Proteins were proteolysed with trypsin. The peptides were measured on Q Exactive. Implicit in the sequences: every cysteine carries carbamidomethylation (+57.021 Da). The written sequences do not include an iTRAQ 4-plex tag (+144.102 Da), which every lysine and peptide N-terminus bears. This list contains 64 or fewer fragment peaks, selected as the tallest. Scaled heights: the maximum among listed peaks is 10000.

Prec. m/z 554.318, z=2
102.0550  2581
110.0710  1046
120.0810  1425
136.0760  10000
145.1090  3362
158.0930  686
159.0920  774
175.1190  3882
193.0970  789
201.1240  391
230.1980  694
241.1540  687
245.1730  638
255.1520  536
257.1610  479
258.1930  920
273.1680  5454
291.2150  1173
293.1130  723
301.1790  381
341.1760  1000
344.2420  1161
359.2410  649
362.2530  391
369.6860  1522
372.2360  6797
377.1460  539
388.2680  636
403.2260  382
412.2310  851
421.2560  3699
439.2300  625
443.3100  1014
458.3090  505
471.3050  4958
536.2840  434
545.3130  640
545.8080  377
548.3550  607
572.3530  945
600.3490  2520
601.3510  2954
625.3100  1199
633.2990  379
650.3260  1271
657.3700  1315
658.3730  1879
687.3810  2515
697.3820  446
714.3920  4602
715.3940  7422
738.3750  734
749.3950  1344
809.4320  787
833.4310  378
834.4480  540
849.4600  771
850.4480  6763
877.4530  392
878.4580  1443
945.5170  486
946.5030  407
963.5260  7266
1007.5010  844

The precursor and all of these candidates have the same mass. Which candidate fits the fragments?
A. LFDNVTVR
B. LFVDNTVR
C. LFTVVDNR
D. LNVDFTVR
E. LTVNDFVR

Select E (LTVNDFVR). Tally of matched b and y ions: 4 for A, 4 for B, 3 for C, 6 for D and 12 for E.

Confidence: confident
Ions assigned: {"175.1190": "y1", "421.2560": "y3", "536.2840": "y4", "650.3260": "y5", "749.3950": "y6", "850.4480": "y7", "258.1930": "b1", "359.2410": "b2", "458.3090": "b3", "572.3530": "b4", "687.3810": "b5", "834.4480": "b6", "158.0930": "y1-NH3", "257.1610": "y2-NH3", "633.2990": "y5-NH3", "230.1980": "a1", "545.3130": "p-H2O^2", "545.8080": "p-NH3^2", "377.1460": "internal NDF", "120.0810": "immonium F", "145.1090": "tag ion"}